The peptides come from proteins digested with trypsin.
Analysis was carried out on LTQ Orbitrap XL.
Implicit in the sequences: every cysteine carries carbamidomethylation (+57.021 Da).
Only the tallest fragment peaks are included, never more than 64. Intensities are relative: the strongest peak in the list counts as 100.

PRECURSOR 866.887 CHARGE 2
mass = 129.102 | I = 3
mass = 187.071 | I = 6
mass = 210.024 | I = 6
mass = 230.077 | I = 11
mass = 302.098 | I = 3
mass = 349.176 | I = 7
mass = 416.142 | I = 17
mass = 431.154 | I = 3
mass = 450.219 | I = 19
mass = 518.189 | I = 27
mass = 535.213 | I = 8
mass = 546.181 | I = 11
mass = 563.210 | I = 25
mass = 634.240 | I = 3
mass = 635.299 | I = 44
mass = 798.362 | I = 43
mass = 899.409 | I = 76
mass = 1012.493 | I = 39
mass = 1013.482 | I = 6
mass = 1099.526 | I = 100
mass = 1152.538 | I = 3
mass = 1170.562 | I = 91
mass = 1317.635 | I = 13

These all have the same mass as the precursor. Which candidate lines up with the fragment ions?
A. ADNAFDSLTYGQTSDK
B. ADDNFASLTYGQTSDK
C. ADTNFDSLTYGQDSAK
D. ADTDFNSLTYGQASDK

Chosen: B (ADDNFASLTYGQTSDK). Compare the matched b and y ions: 9 for A, 13 for B, 1 for C and 2 for D.

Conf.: very high
Assigned peaks:
  129.102 y1-H2O+
  187.071 b2+
  230.077 int. DN
  302.098 b3+
  416.142 b4+
  450.219 y4+
  535.213 a5+
  546.181 b5-NH3+
  563.210 b5+
  634.240 b6+
  635.299 y6+
  798.362 y7+
  899.409 y8+
  1012.493 y9+
  1099.526 y10+
  1170.562 y11+
  1317.635 y12+